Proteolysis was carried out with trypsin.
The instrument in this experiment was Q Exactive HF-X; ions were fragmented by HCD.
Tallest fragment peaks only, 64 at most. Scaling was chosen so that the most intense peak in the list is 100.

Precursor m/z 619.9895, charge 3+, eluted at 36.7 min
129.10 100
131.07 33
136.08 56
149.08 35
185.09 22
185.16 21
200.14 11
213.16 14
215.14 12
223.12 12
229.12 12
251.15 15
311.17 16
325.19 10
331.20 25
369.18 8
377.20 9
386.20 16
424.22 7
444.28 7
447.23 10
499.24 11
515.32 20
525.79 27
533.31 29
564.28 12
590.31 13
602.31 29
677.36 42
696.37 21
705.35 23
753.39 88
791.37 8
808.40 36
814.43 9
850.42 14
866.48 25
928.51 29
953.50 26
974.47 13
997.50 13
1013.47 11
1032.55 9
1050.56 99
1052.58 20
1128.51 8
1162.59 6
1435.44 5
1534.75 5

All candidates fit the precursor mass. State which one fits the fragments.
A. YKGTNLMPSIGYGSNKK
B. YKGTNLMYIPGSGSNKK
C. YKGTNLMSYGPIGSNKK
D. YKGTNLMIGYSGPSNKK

A.

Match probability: 99%
Peak annotations:
y5	533.31
y6	696.37
y7	753.39
y7++	377.20
y8	866.48
y9	953.50
y10	1050.56
y10++	525.79
b5	564.28
b6	677.36
b7	808.40
b11	1162.59
y1-H2O	129.10
y10-H2O	1032.55
b7-NH3	791.37
b9-H2O	974.47
int PS	185.09
int GTNL	386.20
Y immonium	136.08